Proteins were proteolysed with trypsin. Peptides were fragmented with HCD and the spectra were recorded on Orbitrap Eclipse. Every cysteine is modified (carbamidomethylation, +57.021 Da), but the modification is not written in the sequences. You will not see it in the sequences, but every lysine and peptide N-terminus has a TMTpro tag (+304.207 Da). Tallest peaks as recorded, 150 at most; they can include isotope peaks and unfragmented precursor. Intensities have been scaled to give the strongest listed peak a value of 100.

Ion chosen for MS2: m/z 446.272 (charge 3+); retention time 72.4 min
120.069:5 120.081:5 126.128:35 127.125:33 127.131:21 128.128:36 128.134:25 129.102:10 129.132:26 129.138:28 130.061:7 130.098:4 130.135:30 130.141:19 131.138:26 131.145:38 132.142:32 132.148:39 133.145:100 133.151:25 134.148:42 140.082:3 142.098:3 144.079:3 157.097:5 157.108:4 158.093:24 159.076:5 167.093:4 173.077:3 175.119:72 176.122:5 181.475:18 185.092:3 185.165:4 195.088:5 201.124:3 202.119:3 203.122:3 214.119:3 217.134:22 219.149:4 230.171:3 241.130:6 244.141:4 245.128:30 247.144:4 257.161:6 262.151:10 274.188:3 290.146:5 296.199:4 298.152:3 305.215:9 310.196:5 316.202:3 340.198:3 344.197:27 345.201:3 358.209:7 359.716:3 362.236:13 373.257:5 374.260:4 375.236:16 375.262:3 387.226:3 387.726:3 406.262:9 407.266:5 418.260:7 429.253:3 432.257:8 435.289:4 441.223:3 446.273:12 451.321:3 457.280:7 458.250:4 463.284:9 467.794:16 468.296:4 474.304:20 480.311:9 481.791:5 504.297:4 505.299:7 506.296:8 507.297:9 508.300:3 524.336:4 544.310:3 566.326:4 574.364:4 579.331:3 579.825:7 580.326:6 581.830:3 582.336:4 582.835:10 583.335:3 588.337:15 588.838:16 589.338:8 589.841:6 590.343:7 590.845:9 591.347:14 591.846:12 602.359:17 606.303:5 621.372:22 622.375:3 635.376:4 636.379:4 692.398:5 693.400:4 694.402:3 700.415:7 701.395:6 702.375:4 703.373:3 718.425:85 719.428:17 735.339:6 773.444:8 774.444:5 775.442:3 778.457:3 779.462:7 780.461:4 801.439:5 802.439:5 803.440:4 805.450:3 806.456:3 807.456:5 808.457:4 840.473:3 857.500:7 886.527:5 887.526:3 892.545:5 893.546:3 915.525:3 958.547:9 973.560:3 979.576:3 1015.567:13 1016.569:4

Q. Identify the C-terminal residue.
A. Arginine [R].

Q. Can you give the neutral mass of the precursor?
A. In daltons, 1335.794, from (m/z − 1.00728) × 3.

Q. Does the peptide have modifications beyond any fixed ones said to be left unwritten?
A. Negative.

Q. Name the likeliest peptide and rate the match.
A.
- GTRPFVISR (99%)

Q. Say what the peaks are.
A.
tag reporter: 133.145
y6: 718.425
y1: 175.119
tag reporter: 134.148
tag reporter: 132.148
tag reporter: 131.145
tag reporter: 128.128
tag reporter: 126.128
tag reporter: 127.125
tag reporter: 132.142
tag reporter: 130.135
y2-NH3: 245.128
tag reporter: 129.138
internal PFV: 344.197
tag reporter: 129.132
tag reporter: 131.138
tag reporter: 133.151
tag reporter: 128.134
y1-NH3: 158.093
y5: 621.372
tag reporter: 127.131
y4: 474.304
tag reporter: 130.141
y6 isotope: 719.428
b3-NH3: 602.359
y3: 375.236
b1: 362.236
p 3+: 446.273
y2: 262.151
tag ion: 305.215
y8-NH3: 958.547
b2: 463.284
b5 2+: 432.257
y3-NH3: 358.209
y6-H2O: 700.415
y7-NH3: 857.500
y4-NH3: 457.280
y6-NH3: 701.395
immonium F: 120.081
y1 isotope: 176.122
b6 2+: 481.791
b3 2+: 310.196
internal FV: 247.144
y1-H2O: 157.108
a2: 435.289
y2-H2O: 244.141
internal FV-CO: 219.149
y6 2+: 359.716
y7-NH3 2+: 429.253
internal IS: 201.124
y5 isotope: 622.375
internal PFVIS: 544.310
internal PFV isotope: 345.201